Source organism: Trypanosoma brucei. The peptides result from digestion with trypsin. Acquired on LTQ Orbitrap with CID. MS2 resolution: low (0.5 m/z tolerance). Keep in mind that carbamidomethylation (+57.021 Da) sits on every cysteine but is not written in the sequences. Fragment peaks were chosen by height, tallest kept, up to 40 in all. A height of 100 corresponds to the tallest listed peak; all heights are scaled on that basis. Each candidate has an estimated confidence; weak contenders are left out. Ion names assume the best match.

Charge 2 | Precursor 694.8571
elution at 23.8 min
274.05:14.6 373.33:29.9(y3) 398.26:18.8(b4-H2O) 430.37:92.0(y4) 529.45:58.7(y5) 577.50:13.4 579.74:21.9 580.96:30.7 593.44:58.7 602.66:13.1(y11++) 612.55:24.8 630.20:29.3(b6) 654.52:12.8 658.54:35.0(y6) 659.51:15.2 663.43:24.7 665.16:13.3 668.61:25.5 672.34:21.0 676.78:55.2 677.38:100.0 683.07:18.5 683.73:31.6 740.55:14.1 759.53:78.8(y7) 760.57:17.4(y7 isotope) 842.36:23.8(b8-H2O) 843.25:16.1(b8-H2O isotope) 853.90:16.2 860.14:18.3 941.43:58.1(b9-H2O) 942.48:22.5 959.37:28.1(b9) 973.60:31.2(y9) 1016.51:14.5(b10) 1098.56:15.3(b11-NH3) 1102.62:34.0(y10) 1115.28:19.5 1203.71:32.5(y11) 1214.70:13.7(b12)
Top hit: ANTEDVTEVGVVR
Conf.: 0.99
Mods: none; Formula: C57H97N17O23; Monoisotopic mass: 1387.6943 Da; Precursor mass error: +3.8 ppm; Explained intensity: 53%; Cleavages seen: 9 of 12; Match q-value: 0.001; Order taken from the database: A1-N2, D5-V6